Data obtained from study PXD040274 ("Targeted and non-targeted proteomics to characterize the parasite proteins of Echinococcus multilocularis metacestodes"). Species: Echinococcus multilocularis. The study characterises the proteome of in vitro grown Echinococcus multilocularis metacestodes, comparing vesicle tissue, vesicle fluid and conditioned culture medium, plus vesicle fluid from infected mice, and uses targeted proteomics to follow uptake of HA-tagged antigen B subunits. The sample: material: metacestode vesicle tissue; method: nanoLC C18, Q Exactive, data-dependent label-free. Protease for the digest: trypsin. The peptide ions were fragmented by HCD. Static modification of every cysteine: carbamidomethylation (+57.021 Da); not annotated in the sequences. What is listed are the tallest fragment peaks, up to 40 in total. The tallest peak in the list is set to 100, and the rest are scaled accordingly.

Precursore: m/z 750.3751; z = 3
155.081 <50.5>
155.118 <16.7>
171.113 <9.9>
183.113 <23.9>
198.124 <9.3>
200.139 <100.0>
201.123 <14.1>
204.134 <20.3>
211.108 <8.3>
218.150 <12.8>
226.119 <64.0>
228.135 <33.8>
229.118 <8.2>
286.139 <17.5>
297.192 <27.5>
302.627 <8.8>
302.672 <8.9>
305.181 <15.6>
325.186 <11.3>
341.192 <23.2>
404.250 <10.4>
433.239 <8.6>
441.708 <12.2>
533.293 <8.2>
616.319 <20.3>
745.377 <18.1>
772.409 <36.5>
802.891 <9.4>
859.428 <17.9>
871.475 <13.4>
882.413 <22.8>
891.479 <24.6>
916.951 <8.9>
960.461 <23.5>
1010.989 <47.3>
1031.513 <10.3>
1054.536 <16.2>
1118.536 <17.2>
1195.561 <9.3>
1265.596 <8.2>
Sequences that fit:
* KHDALMADIEAYGSTIESLGK | 0.90
* NLTSDLDALRESLEEEQSAK picked at isotope +1 | 0.05
Modifications: none | Calculated mass: 2248.1045 Da | Precursor mass error: -0.5 ppm | Share of listed intensity explained: 15% | Species: Echinococcus multilocularis | Precursor neutral mass: 2248.103 Da | Order taken from the database: K1-D8, I9-A11, G13-I16, S18-L19, G20-K21
Ions assigned for the first candidate: 891.479: y9, 882.413: b8, 204.134: y2, 1054.536: y10, 441.708: b8(2+), 404.250: y4, 1195.561: b11, 533.293: y5
Probable co-eluting peptide: GPAVGIDLGTTFSCVGVFQHGK/3 at m/z 749.71, with 155.081: b2, 226.119: b3, 325.186: b4, 341.192: y3, 616.319: y5, 772.409: y7, 871.475: y8, 1031.513: y9, 1118.536: y10